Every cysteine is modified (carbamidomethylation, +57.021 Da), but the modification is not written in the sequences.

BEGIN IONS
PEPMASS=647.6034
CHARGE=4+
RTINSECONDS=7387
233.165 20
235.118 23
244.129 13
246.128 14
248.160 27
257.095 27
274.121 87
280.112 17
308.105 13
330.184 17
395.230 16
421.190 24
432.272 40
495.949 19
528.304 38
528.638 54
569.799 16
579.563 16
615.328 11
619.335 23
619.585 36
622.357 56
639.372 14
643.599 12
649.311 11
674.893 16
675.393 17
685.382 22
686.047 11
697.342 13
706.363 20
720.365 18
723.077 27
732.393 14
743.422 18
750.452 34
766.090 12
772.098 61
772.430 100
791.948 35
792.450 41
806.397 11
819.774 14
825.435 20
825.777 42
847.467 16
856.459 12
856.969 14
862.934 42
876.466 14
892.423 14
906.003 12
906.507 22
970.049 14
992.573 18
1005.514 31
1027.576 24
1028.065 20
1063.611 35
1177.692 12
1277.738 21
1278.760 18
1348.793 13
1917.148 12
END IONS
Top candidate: LCFLDKVEPHATIAEIKNLFTK
Estimated confidence: 0.99
Also possible: none found
Error: -1.3 ppm; Backbone bonds with an ion: 19 of 21; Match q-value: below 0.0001; Protein match: Very-long-chain enoyl-CoA reductase (TECR, Q9NZ01); Position in protein: 17-38; Observed mass: 2586.384 Da; Order taken from the database: N18-L19, T21-K22
Annotation: 248.16 -> y2 +TK; 395.23 -> y3 +F; 622.36 -> y5 +NL; 750.45 -> y6 +K; 432.27 -> y7++ +I; 992.57 -> y8 +E; 1063.61 -> y9 +A; 1277.74 -> y11 +TI; 639.37 -> y11++; 1348.79 -> y12 +A; 674.89 -> y12++; 743.42 -> y13++ +H; 495.95 -> y13+++; 791.95 -> y14++ +P; 528.30 -> y14+++; 856.46 -> y15++ +E; 906.00 -> y16++ +V; 970.05 -> y17++ +K; 1027.58 -> y18++ +D; 685.38 -> y18+++; 723.08 -> y19+++ +L; 772.10 -> y20+++ +F; 825.44 -> y21+++ +C; 619.34 -> y21++++; 274.12 -> b2 +LC; 421.19 -> b3 +F; 649.31 -> b5 +LD; 876.47 -> b7 +KV; 1005.51 -> b8 +E; 706.36 -> b12++; 862.93 -> b15++ +IAE; 847.47 -> y15-H2O++; 697.34 -> b12-H2O++; 246.13 -> a2; 235.12 -> int(PH); 244.13 -> int(DK); 280.11 -> int(CF-CO); 308.11 -> int(CF); 528.64 -> y14+++ isotope; 619.59 -> y21++++ isotope; 675.39 -> y12++ isotope; 772.43 -> y20+++ isotope; 792.45 -> y14++ isotope; 825.78 -> y21+++ isotope; 906.51 -> y16++ isotope

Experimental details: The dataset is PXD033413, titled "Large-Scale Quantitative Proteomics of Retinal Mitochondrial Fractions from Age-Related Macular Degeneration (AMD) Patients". The sample was prepared from Homo sapiens. Sample details: material: retinal pigment epithelium, organelle-enriched fraction; clinical group: no AMD (Minnesota Grading System stage 1). Enzymatic digestion was performed using trypsin. MS/MS acquired on Orbitrap Fusion Lumos.